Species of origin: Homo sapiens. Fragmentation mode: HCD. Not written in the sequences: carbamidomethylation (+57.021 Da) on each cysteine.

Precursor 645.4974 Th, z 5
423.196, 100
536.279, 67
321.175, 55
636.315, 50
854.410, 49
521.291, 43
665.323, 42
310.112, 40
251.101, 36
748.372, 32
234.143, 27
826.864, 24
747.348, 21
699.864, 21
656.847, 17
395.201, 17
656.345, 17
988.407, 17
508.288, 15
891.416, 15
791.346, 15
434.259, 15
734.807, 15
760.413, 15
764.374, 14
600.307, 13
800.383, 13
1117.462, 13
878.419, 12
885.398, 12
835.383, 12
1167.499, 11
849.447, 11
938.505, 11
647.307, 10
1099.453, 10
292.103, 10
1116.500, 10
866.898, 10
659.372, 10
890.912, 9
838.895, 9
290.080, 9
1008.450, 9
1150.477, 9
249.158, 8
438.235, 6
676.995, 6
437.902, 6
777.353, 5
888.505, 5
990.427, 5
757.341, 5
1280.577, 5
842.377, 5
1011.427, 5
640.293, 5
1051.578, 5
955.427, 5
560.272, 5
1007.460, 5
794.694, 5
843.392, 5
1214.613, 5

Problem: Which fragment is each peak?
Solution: 234.14 is y2+ +SK, 321.18 is y3+ +S, 434.26 is y4+ +I, 521.29 is y5+ +S, 636.32 is y6+ +D, 764.37 is y7+ +Q, 878.42 is y8+ +N, 1007.46 is y9+ +E, 1167.50 is y10+ +C, 1280.58 is y11+ +I, 310.11 is b3+ +HGD, 423.20 is b4+ +L, 536.28 is b5+ +L, 665.32 is b6+ +E, 1011.43 is b9+ +CAD, 734.81 is b13++, 791.35 is b14++ +L, 826.86 is b15++ +A, 890.91 is b16++ +K, 747.35 is y7-NH3+, 990.43 is y9-NH3+, 777.35 is y13-H2O++, 292.10 is b3-H2O+, 647.31 is b6-H2O+, 395.20 is a4+, 508.29 is a5+, 290.08 is int. EC, 891.42 is b16++ M+1

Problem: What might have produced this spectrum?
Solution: HGDLLECADDRADLAKYICENQDSISSK (almost certain)

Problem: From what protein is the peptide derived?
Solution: Albumin (ALB, P02768), residues 271 to 298.

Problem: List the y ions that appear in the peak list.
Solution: y2, y3, y4, y5, y6, y7, y8, y9, y10 and y11.

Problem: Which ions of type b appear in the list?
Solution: b3, b4, b5, b6, b9, b13, b14, b15 and b16.

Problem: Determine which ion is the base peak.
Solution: The ion at m/z 423.196 is b4+, corresponding to the first 4 residues (HGDL), charge 1+.